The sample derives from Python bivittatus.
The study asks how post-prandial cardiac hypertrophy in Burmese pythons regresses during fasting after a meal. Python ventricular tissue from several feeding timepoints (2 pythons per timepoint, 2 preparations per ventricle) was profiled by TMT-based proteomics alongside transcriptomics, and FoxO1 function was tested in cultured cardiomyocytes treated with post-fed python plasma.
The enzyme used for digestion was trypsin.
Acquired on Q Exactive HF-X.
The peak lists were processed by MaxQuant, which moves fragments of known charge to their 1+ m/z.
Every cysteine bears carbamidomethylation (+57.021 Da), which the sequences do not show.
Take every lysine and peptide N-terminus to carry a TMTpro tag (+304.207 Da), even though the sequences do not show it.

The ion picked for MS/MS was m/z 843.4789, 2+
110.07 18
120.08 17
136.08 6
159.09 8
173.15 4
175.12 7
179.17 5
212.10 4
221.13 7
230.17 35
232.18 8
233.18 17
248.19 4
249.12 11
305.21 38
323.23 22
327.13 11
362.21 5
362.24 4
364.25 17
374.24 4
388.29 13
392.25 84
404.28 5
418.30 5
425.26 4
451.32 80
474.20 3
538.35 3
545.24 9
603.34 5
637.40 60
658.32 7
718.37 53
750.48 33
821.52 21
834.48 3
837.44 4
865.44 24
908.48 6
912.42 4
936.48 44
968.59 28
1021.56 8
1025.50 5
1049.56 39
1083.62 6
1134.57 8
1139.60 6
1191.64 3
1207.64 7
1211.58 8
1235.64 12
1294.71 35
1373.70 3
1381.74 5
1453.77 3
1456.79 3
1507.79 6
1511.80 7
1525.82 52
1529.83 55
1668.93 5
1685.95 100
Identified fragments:
451.32,y1 +K
637.40,y2 +W
750.48,y3 +L
821.52,y4 +A
968.59,y5 +F
1083.62,y6 +D
1294.71,y8 +PN
392.25,b1 +S
603.34,b3 +PN
718.37,b4 +D
865.44,b5 +F
936.48,b6 +A
1049.56,b7 +L
1235.64,b8 +W
364.25,a1
837.44,a5
908.48,a6
1021.56,a7
1207.64,a8
834.48,parent-H2O++
1685.95,parent
212.10,PN internal
327.13,PND internal
474.20,PNDF internal
545.24,PNDFA internal
658.32,PNDFAL internal
120.08,immonium F
159.09,immonium W
305.21,whole tag
Assignment: SPNDFALWK
Reliability: 0.99
PTMs: only the fixed ones
Elemental formula: C67[13C]14H122N14[15N]4O20
Error: -0.1 ppm
Bonds covered: 7 of 8
From protein: Cysteine--tRNA ligase, cytoplasmic (CARS, A0A9F2QX75)
Protein positions: 394-402
Protein's organism: Python bivittatus
Measured neutral mass: 1684.943 Da